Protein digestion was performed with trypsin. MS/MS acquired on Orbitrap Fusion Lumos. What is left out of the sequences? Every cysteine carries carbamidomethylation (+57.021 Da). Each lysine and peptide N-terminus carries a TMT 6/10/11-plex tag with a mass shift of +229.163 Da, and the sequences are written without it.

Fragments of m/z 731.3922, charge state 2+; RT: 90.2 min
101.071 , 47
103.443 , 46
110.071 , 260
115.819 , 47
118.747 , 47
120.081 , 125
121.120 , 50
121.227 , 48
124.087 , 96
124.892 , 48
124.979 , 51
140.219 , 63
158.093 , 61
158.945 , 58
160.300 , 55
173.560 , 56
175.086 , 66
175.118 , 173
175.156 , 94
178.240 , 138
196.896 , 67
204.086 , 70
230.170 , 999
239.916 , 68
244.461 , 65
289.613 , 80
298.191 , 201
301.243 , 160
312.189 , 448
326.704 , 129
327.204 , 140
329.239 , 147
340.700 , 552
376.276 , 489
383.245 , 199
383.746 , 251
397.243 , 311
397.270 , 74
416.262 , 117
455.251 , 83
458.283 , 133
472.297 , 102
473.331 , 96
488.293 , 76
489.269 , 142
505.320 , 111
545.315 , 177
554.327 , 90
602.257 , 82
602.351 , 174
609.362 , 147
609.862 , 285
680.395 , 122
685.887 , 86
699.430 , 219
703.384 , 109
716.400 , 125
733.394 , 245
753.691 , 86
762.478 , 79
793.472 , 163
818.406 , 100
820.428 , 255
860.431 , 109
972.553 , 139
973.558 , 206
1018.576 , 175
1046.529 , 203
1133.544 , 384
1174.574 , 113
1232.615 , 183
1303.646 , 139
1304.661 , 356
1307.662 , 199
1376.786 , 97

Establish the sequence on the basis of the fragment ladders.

The neutral mass calculated from the precursor m/z 731.3922 and charge 2+ is 1460.770 Da.

From the C-terminus, the y series, with water plus one proton (19.018) as its origin:
y1 175.118: +156.100 = R
y3 416.262: +241.144 = a gap (could be L/I + Q, in either order)
y? 860.431: +444.169 = a stretch that the mass alone does not identify
y? 1133.544: +273.113 = a gap (could be C(+57.02) + L/I, or S + W, in either order)
From the last y ion up to MH+: 328.23 = V with the terminal +229.16

b ladder (N-terminus first), start = proton (1.007):
b1 329.239: +328.232 = V with the terminal +229.16
b2 489.269: +160.030 = C(+57.02)
b3 602.351: +113.082 = L/I
b4 733.394: +131.043 = M
b5 820.428: +87.034 = S
b7 1046.529: +226.101 = a gap (could be E + P, in either order)
b8 1174.574: +128.045 = Q
Delta (MH+ - H2O - last b): 269.19 = a gap (could be L/I + R, in either order)

b 1174.574 plus y 175.118 differs from the neutral mass plus two protons by 113.09 = L/I

These singly charged ions give only part of the sequence: VCLMS[gap 226.101]QLR. L = Leu or Ile.

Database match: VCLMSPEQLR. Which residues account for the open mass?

PE weighs 226.095, for the gap of 226.101.
Whole peptide: calculated 1460.768 Da, measured 1460.770.

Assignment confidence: very strong, 99%
Ions assigned: 101.071 imm(Q); 158.093 y1-NH3; 175.118 y1; 230.170 whole tag; 301.243 a1; 329.239 b1; 416.262 y3; 489.269 b2; 602.351 b3; 733.394 b4; 820.428 b5; 860.431 y7; 1046.529 b7; 1133.544 y9; 1174.574 b8